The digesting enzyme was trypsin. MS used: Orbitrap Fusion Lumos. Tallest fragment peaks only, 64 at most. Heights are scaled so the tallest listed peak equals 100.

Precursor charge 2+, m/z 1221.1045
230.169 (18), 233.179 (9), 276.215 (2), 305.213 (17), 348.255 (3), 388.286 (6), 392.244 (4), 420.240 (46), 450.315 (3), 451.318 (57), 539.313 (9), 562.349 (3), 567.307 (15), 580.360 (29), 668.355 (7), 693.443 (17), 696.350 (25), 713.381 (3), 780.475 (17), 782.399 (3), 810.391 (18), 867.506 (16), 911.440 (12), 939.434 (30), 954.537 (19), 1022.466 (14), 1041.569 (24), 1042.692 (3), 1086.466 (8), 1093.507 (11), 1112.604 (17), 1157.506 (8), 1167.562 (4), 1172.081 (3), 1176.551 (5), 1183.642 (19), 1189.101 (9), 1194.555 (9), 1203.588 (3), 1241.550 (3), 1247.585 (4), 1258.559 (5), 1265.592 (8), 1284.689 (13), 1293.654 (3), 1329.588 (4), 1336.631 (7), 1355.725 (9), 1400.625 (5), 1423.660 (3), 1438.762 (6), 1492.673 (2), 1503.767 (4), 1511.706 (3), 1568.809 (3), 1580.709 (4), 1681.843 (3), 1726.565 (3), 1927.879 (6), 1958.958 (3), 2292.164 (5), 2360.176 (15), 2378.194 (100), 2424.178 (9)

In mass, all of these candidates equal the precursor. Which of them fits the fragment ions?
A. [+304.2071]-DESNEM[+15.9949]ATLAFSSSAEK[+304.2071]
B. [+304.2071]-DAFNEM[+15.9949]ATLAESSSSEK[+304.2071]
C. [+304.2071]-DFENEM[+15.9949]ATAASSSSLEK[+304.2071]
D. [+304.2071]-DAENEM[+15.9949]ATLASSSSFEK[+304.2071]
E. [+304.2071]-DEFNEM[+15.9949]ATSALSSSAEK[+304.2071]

C, that is, [+304.2071]-DFENEM[+15.9949]ATAASSSSLEK[+304.2071].

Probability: 99%
Explained peaks: 305.213 cleaved tag, 392.244 a1, 420.240 b1, 451.318 y1, 539.313 a2, 562.349 y2-H2O, 567.307 b2, 580.360 y2, 668.355 a3, 693.443 y3, 696.350 b3, 780.475 y4, 782.399 a4, 810.391 b4, 867.506 y5, 911.440 a5, 939.434 b5, 954.537 y6, 1022.466 b6-CH4SO, 1041.569 y7, 1086.466 b6, 1093.507 b7-CH4SO, 1112.604 y8, 1157.506 b7, 1183.642 y9, 1189.101 precursor-CH4SO^2+, 1194.555 b8-CH4SO, 1258.559 b8, 1265.592 b9-CH4SO, 1284.689 y10, 1329.588 b9, 1336.631 b10-CH4SO, 1355.725 y11, 1400.625 b10, 1423.660 b11-CH4SO, 1438.762 y12-CH4SO, 1681.843 y14-CH4SO